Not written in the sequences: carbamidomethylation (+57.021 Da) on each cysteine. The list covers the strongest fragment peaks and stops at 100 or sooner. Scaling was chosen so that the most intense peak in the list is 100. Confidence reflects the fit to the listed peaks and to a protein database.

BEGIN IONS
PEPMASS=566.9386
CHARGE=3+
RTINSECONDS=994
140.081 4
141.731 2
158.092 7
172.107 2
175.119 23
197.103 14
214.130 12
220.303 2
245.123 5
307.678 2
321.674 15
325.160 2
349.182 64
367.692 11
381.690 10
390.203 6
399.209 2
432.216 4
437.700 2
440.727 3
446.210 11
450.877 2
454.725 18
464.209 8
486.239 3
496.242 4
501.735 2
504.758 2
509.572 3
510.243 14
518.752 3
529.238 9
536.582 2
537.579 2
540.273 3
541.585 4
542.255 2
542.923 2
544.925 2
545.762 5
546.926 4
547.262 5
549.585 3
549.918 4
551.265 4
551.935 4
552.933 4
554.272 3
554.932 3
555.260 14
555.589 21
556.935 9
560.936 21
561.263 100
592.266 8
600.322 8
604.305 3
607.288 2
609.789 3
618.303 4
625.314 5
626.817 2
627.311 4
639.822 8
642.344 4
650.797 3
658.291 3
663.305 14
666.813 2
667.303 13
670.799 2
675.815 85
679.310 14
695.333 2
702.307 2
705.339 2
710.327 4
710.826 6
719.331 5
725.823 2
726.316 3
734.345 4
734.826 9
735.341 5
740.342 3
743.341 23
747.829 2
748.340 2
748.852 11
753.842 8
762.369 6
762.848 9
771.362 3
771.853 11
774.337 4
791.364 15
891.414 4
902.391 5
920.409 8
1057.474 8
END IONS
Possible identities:
1) GRQGSRHEQAQDSSR 99%
Modified residues: none | Formula: C64H107N29O26 | Calculated mass: 1697.7942 Da | Share of listed intensity explained: 75% | Bond coverage: 13 of 14 | From protein: Filaggrin (FLG, P20930) | Precursor neutral mass: 1697.794 Da
Fragment ions: 158.092 y1-NH3 | 175.119 y1 | 197.103 b2-NH3 | 214.130 b2 | 245.123 y2-NH3 | 321.674 b6++ | 325.160 b3-NH3 | 349.182 y3 | 381.690 b7-NH3++ | 390.203 b7++ | 399.209 b4 | 446.210 b8-NH3++ | 454.725 b8++ | 464.209 y4 | 486.239 b5 | 510.243 b9-NH3++ | 518.752 b9++ | 529.238 y9++ | 545.762 b10-NH3++ | 551.265 internal-RHEQ | 554.272 b10++ | 560.936 precursor-H2O+++ | 561.263 precursor-NH3+++ | 592.266 y5 | 607.288 y10++ | 609.789 b11-NH3++ | 618.303 b11++ | 625.314 b6-NH3 | 642.344 b6 | 650.797 y11++ | 663.305 y6 | 666.813 b12-H2O++ | 667.303 b12-NH3++ | 670.799 y12-NH3++ | 675.815 b12++ | 679.310 y12++ | 710.327 b13-H2O++ | 710.826 b13-NH3++ | 719.331 b13++ | 734.345 y13-H2O++ | 734.826 y13-NH3++ | 743.341 y13++ | 753.842 b14-H2O++ | 762.369 b7-NH3 | 762.848 b14++ | 774.337 y7-NH3 | 791.364 y7 | 891.414 b8-NH3 | 902.391 y8-H2O | 920.409 y8 | 1057.474 y9

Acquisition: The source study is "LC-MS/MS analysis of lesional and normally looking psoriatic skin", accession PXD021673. Sample source (organism): Homo sapiens. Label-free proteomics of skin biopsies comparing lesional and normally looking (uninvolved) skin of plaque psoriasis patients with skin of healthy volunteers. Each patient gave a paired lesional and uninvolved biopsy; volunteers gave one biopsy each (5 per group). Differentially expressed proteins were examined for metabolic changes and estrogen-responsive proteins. Punch biopsies homogenised in liquid nitrogen, SDC lysis with TCEP/chloroacetamide, trypsin digestion, SDB-RPS StageTip cleanup; nano-LC on C18 column (55 min gradient), Q Exactive Plus DDA with HCD, label-free MaxQuant quantification. Conditions of this sample: material: healthy skin; clinical group: healthy volunteer. Protein digestion was performed with trypsin. Spectra were acquired by HCD fragmentation.